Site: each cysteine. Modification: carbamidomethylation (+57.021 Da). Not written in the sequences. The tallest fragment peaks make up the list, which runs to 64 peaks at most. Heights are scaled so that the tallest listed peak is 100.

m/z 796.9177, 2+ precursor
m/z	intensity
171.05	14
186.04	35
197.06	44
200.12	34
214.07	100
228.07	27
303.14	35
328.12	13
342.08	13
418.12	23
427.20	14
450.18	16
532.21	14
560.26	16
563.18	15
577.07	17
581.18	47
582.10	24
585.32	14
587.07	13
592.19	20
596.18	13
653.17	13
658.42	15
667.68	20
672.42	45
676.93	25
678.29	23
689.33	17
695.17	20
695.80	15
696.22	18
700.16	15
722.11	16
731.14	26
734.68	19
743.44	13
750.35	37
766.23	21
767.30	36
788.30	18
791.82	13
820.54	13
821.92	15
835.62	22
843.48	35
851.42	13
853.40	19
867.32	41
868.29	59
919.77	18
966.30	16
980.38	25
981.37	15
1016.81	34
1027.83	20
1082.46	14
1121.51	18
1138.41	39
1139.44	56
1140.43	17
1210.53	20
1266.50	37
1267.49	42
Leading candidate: VNIGAGTITANYDGVK (99%)
Modifications: none
Molecular formula: C69H113N19O24
Theoretical neutral mass: 1591.8206 Da
Precursor error: +0.2 ppm
Share of listed intensity explained: 39%
Bonds covered: 10 of 15
Taxon: Trichodesmium erythraeum
Measured neutral mass: 1591.821 Da
Order not fixed by the main ion series: V1-N2, G4-A5, G6-T7, G14-K16
Fragment annotation: 186.04 (a2), 197.06 (b2-NH3), 214.07 (b2), 228.07 (y2-H2O), 303.14 (y3), 418.12 (y4), 427.20 (a5), 563.18 (y5-H2O), 581.18 (y5), 582.10 (y5 isotope), 585.32 (a7), 596.18 (b7-NH3), 678.29 (y6-NH3), 695.17 (y6), 766.23 (y7), 867.32 (y8), 980.38 (y9), 981.37 (y9 isotope), 1138.41 (y11), 1266.50 (y13)

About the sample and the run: The sample under study is from Trichodesmium erythraeum IMS101. The sample: strain: IMS101. The peptides come from proteins digested with trypsin. Data were collected on Orbitrap Fusion. Expect fragment mass errors of up to 0.5 m/z.